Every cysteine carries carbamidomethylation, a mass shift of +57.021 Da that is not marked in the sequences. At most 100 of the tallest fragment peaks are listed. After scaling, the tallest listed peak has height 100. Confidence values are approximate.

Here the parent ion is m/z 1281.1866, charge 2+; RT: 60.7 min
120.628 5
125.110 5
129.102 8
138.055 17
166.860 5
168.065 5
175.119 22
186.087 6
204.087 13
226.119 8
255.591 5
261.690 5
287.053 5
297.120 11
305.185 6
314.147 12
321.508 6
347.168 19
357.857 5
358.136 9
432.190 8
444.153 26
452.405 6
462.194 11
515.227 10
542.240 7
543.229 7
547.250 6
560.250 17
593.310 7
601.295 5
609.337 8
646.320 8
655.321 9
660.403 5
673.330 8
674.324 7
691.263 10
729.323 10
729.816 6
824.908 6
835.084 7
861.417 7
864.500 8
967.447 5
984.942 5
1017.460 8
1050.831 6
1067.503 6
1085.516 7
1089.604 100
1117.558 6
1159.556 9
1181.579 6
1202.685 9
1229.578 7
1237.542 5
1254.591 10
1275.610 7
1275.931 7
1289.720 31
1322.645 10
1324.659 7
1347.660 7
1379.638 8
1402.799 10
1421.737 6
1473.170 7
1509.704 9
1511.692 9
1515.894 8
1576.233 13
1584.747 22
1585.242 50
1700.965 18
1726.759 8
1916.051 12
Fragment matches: y9 = 1089.604; y11 = 1289.720; y1 = 175.119; y15 = 1700.965; y17 = 1916.051; int QGQ = 314.147; y12 = 1402.799; y10 = 1202.685; b11 = 1159.556; y13 = 1515.894; y7 = 864.500; b6 = 646.320; b8 = 861.417; b5 = 547.250; y5 = 660.403
Peptide call: VFDGQVSQGQLLSIPQGFSVVK(lac)R (70%)
Precursor neutral mass: 2560.359 Da

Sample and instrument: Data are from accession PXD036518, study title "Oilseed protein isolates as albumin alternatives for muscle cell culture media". The digest was prepared with trypsin. Setup: Orbitrap Exploris 480, HCD.